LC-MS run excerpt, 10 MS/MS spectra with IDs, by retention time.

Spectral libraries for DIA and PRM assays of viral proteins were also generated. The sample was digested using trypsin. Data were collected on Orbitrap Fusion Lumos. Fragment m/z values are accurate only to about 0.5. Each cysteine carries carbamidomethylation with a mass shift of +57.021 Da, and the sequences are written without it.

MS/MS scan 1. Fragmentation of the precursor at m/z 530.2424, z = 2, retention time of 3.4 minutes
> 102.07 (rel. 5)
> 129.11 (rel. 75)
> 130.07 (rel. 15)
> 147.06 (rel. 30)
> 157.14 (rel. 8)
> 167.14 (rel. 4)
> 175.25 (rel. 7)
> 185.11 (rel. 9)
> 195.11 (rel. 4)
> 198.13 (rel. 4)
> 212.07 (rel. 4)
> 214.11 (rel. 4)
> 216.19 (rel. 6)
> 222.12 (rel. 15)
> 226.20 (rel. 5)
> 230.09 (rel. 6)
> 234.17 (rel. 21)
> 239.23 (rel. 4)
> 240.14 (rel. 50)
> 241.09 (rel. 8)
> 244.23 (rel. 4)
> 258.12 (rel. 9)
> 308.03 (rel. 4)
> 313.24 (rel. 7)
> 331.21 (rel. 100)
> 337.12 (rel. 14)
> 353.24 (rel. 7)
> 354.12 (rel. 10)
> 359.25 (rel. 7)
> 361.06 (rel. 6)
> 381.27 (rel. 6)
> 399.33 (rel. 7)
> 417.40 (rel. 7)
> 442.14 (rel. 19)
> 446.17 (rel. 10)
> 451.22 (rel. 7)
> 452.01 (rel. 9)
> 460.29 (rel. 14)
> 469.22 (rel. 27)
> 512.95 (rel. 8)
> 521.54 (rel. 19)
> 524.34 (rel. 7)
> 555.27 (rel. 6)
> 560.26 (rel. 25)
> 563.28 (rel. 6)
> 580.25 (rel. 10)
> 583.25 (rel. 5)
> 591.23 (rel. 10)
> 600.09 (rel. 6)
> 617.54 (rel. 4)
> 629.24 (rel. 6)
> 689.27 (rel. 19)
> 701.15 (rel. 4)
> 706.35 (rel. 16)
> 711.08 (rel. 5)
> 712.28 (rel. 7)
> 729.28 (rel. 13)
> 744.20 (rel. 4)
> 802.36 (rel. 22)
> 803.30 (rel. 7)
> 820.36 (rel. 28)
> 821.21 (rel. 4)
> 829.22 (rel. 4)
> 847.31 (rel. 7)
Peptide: (pyro)-QKNDMEPSK (prob. 99%)
Peak assignments:
147.06: y1
234.17: y2
331.21: y3
460.29: y4
591.23: y5
706.35: y6
820.36: y7
240.14: b2
354.12: b3
469.22: b4
729.28: b6
129.11: y1-H2O
216.19: y2-H2O
313.24: y3-H2O
442.14: y4-H2O
689.27: y6-NH3
802.36: y7-H2O
222.12: b2-H2O
337.12: b3-NH3
451.22: b4-H2O
583.25: b5-NH3
712.28: b6-NH3
212.07: a2
521.54: precursor-H2O 2+
821.21: y7 13C

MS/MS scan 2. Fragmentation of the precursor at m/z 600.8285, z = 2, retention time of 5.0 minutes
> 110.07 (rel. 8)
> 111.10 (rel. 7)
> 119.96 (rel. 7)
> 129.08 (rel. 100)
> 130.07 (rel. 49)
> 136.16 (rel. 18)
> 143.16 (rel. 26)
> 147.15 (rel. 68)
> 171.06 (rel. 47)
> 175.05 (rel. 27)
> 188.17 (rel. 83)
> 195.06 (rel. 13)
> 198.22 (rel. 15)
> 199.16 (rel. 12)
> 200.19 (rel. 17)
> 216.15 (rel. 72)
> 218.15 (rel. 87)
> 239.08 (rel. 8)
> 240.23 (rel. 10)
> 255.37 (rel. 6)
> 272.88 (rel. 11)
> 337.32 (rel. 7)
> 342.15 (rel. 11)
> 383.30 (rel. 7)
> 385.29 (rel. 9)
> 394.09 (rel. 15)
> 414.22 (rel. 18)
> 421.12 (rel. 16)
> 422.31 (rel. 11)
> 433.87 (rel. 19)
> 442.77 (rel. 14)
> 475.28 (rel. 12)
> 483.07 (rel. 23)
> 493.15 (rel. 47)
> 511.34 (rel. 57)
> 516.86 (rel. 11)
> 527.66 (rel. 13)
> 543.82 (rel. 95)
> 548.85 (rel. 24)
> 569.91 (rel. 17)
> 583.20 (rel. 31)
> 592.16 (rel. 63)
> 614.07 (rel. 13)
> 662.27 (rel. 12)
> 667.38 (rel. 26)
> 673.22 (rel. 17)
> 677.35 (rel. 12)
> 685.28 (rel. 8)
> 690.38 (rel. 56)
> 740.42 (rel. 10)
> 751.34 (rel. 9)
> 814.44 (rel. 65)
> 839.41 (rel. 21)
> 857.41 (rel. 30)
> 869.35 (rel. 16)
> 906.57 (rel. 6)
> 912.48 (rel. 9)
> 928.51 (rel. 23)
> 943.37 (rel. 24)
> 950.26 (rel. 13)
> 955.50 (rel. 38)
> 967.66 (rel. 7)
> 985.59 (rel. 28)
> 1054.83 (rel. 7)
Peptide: NTGNFRPPVAK (prob. 99%)
Peak assignments:
147.15: y1
218.15: y2
414.22: y4
511.34: y5
667.38: y6
814.44: y7
928.51: y8
985.59: y9
493.15: y9 2+
543.82: y10 2+
216.15: b2
690.38: b6
442.77: b8 2+
129.08: y1-H2O
200.19: y2-H2O
967.66: y9-H2O
188.17: a2
592.16: precursor-H2O 2+
119.96: imm F

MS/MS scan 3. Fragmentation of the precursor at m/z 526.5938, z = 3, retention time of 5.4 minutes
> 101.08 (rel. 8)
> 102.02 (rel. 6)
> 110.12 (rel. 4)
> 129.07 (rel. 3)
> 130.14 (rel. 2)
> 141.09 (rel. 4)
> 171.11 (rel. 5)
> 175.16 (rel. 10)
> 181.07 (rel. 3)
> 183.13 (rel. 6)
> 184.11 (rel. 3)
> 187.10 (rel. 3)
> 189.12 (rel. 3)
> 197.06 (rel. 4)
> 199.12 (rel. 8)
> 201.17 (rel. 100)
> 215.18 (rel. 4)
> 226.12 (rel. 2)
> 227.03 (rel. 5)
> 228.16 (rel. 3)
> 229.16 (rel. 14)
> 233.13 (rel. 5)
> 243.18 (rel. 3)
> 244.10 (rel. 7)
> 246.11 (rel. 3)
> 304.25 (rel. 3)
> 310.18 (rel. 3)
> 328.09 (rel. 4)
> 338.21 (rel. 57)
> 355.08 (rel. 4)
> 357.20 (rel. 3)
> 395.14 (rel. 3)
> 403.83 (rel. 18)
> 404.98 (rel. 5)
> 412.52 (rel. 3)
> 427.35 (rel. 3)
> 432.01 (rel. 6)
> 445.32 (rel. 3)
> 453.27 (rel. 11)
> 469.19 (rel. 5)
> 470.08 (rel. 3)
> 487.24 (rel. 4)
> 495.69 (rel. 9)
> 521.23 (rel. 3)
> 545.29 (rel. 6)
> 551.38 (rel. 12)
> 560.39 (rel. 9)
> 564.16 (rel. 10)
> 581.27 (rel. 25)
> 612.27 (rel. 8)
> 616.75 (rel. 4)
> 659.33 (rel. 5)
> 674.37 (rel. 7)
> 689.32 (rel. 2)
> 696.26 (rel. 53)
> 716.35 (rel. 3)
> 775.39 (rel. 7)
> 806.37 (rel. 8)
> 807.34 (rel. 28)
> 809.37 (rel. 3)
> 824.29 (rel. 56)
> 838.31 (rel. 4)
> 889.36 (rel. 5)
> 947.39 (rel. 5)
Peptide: ESEIETNTELKER (prob. 90%)
Peak assignments:
175.16: y1
304.25: y2
545.29: y4
674.37: y5
775.39: y6
889.36: y7
445.32: y7 2+
495.69: y8 2+
560.39: y9 2+
616.75: y10 2+
689.32: b6
551.38: y9-H2O 2+
328.09: b3-H2O
189.12: a2

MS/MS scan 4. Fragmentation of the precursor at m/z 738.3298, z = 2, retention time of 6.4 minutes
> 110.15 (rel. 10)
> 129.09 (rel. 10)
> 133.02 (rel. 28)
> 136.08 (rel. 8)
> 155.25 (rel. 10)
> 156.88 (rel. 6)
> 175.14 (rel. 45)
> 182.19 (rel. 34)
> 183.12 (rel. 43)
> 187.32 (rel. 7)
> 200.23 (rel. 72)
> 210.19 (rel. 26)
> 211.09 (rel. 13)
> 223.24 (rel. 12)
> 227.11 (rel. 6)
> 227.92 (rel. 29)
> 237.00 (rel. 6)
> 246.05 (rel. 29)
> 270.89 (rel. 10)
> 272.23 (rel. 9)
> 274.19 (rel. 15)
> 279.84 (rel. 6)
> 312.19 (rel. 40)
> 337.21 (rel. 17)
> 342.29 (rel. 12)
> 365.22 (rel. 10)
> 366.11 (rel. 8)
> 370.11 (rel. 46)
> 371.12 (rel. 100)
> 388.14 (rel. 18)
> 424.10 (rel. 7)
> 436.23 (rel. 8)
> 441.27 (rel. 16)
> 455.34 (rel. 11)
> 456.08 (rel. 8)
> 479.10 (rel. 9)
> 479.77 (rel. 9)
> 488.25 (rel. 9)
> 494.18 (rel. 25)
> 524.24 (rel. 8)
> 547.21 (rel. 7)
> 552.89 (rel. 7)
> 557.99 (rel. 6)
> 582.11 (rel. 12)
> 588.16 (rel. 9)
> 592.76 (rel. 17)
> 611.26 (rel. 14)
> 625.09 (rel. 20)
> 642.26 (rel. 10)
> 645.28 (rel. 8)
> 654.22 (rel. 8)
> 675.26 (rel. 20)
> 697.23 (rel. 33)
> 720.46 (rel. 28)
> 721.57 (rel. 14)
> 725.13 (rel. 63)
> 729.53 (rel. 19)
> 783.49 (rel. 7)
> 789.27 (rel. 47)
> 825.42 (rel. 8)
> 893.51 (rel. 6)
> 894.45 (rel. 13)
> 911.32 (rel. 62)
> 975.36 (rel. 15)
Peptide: QVCLWNSM(ox)EHR (prob. 99%)
Peak assignments:
175.14: y1
312.19: y2
441.27: y3
588.16: y4
675.26: y5
789.27: y6
975.36: y7
488.25: y7 2+
388.14: b3
424.10: y3-NH3
210.19: b2-H2O
370.11: b3-H2O
371.12: b3-NH3
200.23: a2
729.53: precursor-H2O 2+
110.15: imm H

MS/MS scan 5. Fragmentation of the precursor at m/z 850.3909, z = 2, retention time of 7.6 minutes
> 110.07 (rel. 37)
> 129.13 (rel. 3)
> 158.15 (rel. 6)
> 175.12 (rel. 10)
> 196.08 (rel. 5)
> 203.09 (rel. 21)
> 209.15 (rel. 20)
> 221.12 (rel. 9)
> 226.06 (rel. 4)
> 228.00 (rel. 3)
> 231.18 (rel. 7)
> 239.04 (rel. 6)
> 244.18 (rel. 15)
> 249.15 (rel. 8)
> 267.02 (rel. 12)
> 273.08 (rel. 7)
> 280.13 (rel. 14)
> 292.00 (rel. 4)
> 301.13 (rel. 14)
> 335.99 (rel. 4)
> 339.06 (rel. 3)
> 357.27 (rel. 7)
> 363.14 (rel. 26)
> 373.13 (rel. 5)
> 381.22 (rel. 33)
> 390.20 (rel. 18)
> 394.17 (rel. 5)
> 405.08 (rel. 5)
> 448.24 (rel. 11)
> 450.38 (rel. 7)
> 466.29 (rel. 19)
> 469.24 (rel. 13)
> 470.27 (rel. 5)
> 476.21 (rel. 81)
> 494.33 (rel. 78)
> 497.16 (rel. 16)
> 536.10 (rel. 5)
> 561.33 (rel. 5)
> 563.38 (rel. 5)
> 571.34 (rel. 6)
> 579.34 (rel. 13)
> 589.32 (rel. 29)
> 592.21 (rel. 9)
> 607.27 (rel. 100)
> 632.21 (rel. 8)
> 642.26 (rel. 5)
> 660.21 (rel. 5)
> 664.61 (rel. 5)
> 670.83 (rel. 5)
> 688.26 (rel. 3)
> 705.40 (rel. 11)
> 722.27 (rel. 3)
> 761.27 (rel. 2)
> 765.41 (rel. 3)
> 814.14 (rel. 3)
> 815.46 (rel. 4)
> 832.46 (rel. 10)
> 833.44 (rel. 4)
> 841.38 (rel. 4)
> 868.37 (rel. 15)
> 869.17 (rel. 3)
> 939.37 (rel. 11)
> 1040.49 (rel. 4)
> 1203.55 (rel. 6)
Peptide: MVEHYTAYLSDNTR (prob. 99%)
Peak assignments:
175.12: y1
390.20: y3
592.21: y5
705.40: y6
868.37: y7
939.37: y8
1040.49: y9
1203.55: y10
670.83: y11 2+
231.18: b2
497.16: b4
660.21: b5
761.27: b6
832.46: b7
158.15: y1-NH3
373.13: y3-NH3
688.26: y6-NH3
642.26: b5-H2O
203.09: a2
469.24: a4
632.21: a5
841.38: precursor-H2O 2+
110.07: imm H
833.44: b7 13C

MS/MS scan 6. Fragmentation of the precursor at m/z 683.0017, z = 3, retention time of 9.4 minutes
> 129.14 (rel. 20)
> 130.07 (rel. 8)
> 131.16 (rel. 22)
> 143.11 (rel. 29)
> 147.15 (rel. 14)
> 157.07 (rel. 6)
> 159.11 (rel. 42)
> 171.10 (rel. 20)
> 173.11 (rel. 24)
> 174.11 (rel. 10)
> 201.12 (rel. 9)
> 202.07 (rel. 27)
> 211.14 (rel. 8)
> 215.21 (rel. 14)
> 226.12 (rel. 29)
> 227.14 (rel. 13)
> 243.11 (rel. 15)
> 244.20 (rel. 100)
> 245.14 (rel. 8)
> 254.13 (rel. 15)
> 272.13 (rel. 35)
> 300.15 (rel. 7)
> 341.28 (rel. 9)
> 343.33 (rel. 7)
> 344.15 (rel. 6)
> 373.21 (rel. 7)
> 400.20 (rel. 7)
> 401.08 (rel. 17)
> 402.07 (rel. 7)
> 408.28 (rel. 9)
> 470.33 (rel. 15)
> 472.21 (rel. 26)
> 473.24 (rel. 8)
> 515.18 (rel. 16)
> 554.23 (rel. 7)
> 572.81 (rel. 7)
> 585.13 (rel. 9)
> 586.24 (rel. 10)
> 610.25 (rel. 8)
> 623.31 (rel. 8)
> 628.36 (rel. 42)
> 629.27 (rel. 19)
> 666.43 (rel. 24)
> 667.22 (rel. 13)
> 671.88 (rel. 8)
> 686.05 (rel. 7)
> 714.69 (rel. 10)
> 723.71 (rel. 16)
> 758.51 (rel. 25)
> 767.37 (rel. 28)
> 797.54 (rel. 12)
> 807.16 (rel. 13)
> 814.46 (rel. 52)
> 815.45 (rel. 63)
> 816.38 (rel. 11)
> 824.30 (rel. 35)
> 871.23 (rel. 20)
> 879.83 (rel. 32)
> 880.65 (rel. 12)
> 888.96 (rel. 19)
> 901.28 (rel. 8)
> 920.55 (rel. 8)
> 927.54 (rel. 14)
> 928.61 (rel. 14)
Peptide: TGLENSNSTDTLWRPMPK (prob. 99%)
Peak assignments:
147.15: y1
244.20: y2
472.21: y4
628.36: y5
814.46: y6
927.54: y7
623.31: y10 2+
666.43: y11 2+
767.37: y13 2+
824.30: y14 2+
272.13: b3
515.18: b5
226.12: y2-H2O
254.13: b3-H2O
131.16: a2
373.21: a4
159.11: imm W
473.24: y4 13C
629.27: y5 13C

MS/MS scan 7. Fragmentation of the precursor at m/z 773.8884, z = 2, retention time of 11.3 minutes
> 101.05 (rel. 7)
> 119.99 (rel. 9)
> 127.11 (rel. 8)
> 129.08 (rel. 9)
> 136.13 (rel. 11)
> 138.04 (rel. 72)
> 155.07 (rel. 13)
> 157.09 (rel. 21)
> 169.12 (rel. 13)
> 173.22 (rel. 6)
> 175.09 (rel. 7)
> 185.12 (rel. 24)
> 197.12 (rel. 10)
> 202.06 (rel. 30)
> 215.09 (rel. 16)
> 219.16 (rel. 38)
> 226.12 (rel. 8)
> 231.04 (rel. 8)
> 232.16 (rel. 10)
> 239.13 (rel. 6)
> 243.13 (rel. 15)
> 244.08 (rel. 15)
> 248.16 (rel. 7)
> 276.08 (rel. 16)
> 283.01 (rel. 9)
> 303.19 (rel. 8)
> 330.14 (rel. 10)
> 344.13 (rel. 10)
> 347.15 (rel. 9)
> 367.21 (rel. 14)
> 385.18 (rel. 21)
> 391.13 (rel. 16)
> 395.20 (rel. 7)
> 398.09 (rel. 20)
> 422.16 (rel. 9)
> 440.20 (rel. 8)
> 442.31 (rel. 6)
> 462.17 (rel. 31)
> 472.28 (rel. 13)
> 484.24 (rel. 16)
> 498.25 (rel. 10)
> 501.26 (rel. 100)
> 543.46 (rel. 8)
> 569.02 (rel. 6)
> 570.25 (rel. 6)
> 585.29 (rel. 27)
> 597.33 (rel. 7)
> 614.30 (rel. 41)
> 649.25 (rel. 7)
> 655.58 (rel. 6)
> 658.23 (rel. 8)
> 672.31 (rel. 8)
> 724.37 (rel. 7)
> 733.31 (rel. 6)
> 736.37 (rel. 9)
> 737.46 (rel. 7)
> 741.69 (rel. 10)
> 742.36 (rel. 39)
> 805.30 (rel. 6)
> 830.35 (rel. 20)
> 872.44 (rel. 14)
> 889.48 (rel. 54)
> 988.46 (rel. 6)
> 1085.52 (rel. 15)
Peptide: AM(ox)QDPVFQLPTAGR (prob. 99%)
Peak assignments:
175.09: y1
232.16: y2
303.19: y3
501.26: y5
614.30: y6
742.36: y7
889.48: y8
988.46: y9
1085.52: y10
543.46: y10 2+
219.16: b2
347.15: b3
462.17: b4
658.23: b6
805.30: b7
157.09: y1-H2O
215.09: y2-NH3
484.24: y5-NH3
597.33: y6-NH3
724.37: y7-H2O
872.44: y8-NH3
330.14: b3-NH3
119.99: imm F

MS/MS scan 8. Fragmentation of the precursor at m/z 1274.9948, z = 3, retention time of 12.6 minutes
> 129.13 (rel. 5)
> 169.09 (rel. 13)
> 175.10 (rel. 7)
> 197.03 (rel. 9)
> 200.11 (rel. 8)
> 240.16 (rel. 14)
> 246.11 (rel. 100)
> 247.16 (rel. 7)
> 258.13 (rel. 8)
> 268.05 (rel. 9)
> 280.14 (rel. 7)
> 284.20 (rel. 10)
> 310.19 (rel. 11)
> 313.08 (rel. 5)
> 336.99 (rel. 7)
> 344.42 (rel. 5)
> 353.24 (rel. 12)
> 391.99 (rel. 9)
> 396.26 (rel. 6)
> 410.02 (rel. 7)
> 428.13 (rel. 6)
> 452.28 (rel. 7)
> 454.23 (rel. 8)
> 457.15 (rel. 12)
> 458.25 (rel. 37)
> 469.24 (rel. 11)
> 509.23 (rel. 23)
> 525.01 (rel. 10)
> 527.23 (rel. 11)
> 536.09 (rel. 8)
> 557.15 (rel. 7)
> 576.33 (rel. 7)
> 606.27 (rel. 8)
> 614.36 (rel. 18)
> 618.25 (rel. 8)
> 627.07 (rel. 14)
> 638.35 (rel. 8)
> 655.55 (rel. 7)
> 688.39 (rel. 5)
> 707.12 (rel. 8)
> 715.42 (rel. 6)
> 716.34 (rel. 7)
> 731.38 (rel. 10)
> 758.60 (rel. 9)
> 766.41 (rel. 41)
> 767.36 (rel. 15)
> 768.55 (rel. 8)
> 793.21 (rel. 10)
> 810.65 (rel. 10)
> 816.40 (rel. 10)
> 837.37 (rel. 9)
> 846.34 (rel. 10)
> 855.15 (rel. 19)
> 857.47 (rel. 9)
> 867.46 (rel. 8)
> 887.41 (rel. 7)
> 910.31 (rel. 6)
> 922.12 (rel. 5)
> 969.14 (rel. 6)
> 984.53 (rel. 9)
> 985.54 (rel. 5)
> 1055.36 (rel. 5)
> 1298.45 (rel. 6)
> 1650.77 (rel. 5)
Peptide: KEPVLAQPAVSNSGTAASSTSLVALSAEATPATTGVPDAR (prob. 90%)
Peak assignments:
175.10: y1
246.11: y2
458.25: y4
557.15: y5
614.36: y6
715.42: y7
816.40: y8
887.41: y9
984.53: y10
258.13: b2
454.23: b4
284.20: b5 2+
638.35: b6
766.41: b7
618.25: b12 2+
855.15: b18 2+
240.16: b2-H2O
767.36: b7 13C
985.54: y10 13C

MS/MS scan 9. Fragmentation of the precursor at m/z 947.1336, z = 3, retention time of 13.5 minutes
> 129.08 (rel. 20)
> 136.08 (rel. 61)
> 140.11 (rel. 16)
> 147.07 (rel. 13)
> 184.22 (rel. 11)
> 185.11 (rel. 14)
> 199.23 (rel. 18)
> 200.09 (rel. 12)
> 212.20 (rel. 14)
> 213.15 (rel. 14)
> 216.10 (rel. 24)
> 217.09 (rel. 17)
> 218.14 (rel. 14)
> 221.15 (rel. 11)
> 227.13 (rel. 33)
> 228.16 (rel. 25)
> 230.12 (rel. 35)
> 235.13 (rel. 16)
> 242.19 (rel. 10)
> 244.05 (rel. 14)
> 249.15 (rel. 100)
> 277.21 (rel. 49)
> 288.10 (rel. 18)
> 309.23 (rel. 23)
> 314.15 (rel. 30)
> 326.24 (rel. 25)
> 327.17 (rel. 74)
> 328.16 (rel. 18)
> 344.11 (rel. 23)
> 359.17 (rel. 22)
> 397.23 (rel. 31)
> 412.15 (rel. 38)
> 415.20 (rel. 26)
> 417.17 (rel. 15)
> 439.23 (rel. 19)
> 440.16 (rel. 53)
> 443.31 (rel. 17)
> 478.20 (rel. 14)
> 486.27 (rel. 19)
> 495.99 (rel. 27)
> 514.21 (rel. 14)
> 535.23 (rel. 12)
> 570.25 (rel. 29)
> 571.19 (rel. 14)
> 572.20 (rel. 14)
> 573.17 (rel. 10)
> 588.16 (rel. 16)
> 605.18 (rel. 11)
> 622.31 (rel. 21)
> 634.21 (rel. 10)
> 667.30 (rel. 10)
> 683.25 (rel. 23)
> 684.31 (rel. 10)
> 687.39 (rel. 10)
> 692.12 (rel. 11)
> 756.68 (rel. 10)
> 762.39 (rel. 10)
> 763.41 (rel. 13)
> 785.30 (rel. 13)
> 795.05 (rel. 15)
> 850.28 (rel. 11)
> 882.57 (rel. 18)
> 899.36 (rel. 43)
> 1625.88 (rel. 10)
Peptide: QTNLMLPESTVYGDVDLSNKINEMK (prob. 90%)
Peak assignments:
147.07: y1
634.21: y5
762.39: y6
1625.88: y14
230.12: b2
344.11: b3
588.16: b5
882.57: b16 2+
129.08: y1-H2O
212.20: b2-H2O
326.24: b3-H2O
327.17: b3-NH3
440.16: b4-NH3
570.25: b5-H2O
683.25: b6-H2O
439.23: b4-H2O or y7 2+
136.08: imm Y
571.19: b5-H2O 13C
684.31: b6-H2O 13C

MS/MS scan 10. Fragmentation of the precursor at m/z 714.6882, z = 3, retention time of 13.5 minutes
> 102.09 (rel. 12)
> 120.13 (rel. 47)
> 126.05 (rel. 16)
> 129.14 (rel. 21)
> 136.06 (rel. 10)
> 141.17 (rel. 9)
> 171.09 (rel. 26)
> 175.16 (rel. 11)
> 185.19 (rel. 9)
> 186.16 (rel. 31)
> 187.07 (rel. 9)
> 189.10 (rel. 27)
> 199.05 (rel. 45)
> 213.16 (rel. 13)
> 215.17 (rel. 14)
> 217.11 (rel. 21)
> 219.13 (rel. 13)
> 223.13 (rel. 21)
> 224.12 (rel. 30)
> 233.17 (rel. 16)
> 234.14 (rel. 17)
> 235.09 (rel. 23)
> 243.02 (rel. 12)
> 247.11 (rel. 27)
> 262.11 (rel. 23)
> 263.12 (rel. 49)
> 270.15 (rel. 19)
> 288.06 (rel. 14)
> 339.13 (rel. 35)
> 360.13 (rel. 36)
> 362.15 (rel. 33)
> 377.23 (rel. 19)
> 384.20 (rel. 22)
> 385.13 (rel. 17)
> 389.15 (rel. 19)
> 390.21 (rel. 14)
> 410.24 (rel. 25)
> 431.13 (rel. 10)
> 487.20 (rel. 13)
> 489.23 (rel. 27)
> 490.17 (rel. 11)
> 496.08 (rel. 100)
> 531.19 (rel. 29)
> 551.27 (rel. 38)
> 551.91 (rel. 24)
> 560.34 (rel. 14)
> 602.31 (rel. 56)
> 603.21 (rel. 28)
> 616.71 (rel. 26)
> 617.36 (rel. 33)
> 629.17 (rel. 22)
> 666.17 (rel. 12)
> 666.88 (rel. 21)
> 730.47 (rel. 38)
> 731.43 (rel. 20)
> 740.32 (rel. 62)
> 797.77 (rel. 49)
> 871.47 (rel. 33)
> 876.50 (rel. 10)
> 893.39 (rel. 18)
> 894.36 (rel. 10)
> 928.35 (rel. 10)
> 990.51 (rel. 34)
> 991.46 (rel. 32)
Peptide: ESANFDFVLEPYKLENAR (prob. 99%)
Peak assignments:
175.16: y1
360.13: y3
489.23: y4
602.31: y5
730.47: y6
990.51: y8
560.34: y9 2+
740.32: y12 2+
797.77: y13 2+
217.11: b2
288.06: b3
199.05: b2-H2O
270.15: b3-H2O
384.20: b4-H2O
531.19: b5-H2O
102.09: a1
189.10: a2
893.39: y7 or b8-NH3
120.13: imm F
136.06: imm Y
490.17: y4 13C
603.21: y5 13C
731.43: y6 13C